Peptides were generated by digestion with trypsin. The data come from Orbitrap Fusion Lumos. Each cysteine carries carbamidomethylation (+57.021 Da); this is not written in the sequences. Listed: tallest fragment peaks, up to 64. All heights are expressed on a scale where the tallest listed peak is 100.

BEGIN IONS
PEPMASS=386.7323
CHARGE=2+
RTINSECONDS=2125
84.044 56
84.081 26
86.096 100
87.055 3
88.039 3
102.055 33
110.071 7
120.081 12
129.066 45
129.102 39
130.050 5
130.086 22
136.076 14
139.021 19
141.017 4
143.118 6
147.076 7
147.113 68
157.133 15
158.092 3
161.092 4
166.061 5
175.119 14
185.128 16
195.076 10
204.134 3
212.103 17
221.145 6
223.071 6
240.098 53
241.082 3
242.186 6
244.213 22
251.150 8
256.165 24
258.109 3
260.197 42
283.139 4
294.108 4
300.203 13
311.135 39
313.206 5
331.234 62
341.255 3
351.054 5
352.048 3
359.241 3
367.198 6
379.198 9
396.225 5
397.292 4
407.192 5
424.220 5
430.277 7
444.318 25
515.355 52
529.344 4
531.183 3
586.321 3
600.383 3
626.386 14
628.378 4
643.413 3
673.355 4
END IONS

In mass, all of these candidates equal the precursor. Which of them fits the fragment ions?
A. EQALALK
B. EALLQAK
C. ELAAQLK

Answer: A
Count of matched b and y ions: 7 for A, 2 for B and 3 for C.

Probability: 0.99
Peak identities: 86.096 (L/I immonium) | 147.113 (y1) | 331.234 (y3) | 84.044 (E-H2O immonium) | 240.098 (b2-H2O) | 515.355 (y5) | 260.197 (y2) | 129.102 (y1-H2O) | 311.135 (b3-H2O) | 102.055 (a1) | 84.081 (K-NH3 immonium) | 444.318 (y4) | 256.165 (int(ALA)) | 130.086 (y1-NH3) | 185.128 (int(AL)) | 157.133 (int(AL-CO)) | 626.386 (y6-NH3) | 242.186 (y2-H2O) | 424.220 (b4-H2O) | 643.413 (y6) | 258.109 (b2) | 241.082 (b2-NH3)